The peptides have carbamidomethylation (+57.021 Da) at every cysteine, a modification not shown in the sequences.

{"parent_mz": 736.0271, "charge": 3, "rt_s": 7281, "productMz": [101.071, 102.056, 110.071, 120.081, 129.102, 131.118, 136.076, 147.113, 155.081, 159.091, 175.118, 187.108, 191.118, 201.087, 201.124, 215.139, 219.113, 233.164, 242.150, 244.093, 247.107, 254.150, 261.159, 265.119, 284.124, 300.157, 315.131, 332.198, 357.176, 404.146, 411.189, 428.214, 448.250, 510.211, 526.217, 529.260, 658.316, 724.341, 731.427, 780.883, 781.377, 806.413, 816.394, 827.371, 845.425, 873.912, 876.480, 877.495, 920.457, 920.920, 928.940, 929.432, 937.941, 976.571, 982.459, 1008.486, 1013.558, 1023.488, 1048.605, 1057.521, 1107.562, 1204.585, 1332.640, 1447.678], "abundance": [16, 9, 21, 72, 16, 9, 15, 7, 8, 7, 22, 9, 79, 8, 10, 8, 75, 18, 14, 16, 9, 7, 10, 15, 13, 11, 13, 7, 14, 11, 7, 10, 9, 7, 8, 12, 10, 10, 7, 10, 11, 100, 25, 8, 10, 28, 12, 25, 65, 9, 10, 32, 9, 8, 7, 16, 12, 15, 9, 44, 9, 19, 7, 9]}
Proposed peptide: AFIQDALDQFHNPNFTTAR (0.99)
Elemental formula: C99H144N28O30
Cleavages seen: 13 of 18
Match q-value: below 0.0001
Protein match: Huntingtin interacting protein 1 (DPMN_011321, A0A9D4N3U3)
Stretches of unproven order: A1-F2, P13-F15, T16-A18
Peak labels:
- y1, 175.12
- y4, 448.25
- y7, 806.41
- y8, 920.46
- y9, 1057.52
- y9²⁺, 529.26
- y10, 1204.59
- y11, 1332.64
- y12, 1447.68
- y12²⁺, 724.34
- y13²⁺, 780.88
- y14²⁺, 816.39
- y15²⁺, 873.91
- y16²⁺, 937.94
- b2, 219.11
- b3, 332.20
- y11-NH3²⁺, 658.32
- y16-H2O²⁺, 928.94
- y16-NH3²⁺, 929.43
- a2, 191.12
- internal FI-CO, 233.16
- internal IQ, 242.15
- internal QD, 244.09
- internal FI, 261.16
- internal DAL, 300.16
- internal QDA, 315.13
- internal IQD, 357.18
- internal IQDA, 428.21
- Q immonium, 101.07
- H immonium, 110.07
- F immonium, 120.08

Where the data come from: The sample analysed here came from Dreissena rostriformis bugensis. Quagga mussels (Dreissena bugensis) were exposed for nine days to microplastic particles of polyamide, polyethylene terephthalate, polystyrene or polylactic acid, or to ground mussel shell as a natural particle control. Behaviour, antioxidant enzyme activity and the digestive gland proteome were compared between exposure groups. The sample: material: digestive gland. Proteins were digested with trypsin. MS instrument: Q Exactive HF-X.